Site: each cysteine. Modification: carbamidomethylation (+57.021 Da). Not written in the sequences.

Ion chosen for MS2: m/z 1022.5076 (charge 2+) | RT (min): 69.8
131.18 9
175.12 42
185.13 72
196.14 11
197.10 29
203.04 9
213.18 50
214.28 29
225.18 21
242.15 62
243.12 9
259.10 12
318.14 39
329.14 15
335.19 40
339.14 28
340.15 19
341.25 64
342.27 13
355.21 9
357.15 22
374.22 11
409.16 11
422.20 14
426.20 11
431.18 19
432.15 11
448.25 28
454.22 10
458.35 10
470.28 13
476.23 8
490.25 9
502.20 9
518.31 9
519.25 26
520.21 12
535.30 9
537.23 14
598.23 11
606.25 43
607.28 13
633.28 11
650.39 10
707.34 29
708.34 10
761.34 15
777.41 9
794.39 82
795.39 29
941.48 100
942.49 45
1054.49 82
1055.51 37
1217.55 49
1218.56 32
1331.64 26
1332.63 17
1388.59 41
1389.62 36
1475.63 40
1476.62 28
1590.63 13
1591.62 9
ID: VLQLDSGNYLFSTSAICR - 99%
Molecular formula: C89H142N24O29S; Monoisotopic mass: 2043.0095 Da; Precursor error: -4.3 ppm; Explained intensity: 71%; Cleavages seen: 16 of 17; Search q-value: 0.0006; Species: Homo sapiens; Termini: one end was not made by the enzyme; Order taken from the database: V1-L2
Annotated peaks:
y1: 175.12
a2: 185.13
b2-17: 196.14
b2: 213.18
y2-17: 318.14
y2: 335.19
b3: 341.25
y3-17: 431.18
y3: 448.25
b4: 454.22
y4-17: 502.20
y4: 519.25
y5: 606.25
y5 13C: 607.28
y6: 707.34
y6 13C: 708.34
y7-17: 777.41
y7: 794.39
y7 13C: 795.39
y8: 941.48
y8 13C: 942.49
y9: 1054.49
y9 13C: 1055.51
y10: 1217.55
y10 13C: 1218.56
y11: 1331.64
y11 13C: 1332.63
y12: 1388.59
y12 13C: 1389.62
y13: 1475.63
y13 13C: 1476.62
y14: 1590.63
y14 13C: 1591.62

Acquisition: Organism(s): Homo sapiens. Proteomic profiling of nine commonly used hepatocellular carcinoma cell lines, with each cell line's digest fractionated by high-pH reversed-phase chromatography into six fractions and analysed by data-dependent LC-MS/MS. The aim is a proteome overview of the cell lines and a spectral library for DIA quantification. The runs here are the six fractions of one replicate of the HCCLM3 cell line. Sample conditions: run type: fraction series; strain: HCCLM3; material: cultured cells; health: hepatocellular carcinoma; medium: DMEM with 10% fetal bovine serum; extract: whole-cell lysate tryptic peptides, high-pH reversed-phase fractionated; fraction: 1. Digestion: trypsin. Recorded with HCD fragmentation (instrument: Q Exactive HF). Fragment tolerance: 0.5 m/z.